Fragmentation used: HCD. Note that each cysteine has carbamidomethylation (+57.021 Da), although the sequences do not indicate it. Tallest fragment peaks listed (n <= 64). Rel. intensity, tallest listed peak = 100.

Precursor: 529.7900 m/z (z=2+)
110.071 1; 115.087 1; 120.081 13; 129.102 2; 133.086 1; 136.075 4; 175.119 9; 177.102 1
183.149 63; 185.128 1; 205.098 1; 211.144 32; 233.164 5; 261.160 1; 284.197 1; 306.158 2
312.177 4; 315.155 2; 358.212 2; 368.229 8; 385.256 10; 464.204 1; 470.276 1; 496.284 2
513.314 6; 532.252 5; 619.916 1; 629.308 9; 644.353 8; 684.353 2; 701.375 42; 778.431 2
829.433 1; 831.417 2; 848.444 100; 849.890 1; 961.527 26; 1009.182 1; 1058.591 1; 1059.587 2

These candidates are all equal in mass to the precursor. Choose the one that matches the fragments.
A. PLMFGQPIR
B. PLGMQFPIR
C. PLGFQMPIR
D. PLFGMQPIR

Candidate D. Count the b and y ions that match: 6 for A, 5 for B, 6 for C and 9 for D.

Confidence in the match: 90%
Peak identities:
- imm. F, 120.081
- y(1), 175.119
- int(FG-CO), 177.102
- a(2), 183.149
- int(FG), 205.098
- b(2), 211.144
- int(LF-CO), 233.164
- int(LF), 261.160
- b(3), 358.212
- y(3)-NH3, 368.229
- y(3), 385.256
- y(4)-NH3, 496.284
- y(4), 513.314
- y(5), 644.353
- y(6)-NH3, 684.353
- y(6), 701.375
- y(7)-NH3, 831.417
- y(7), 848.444
- y(8), 961.527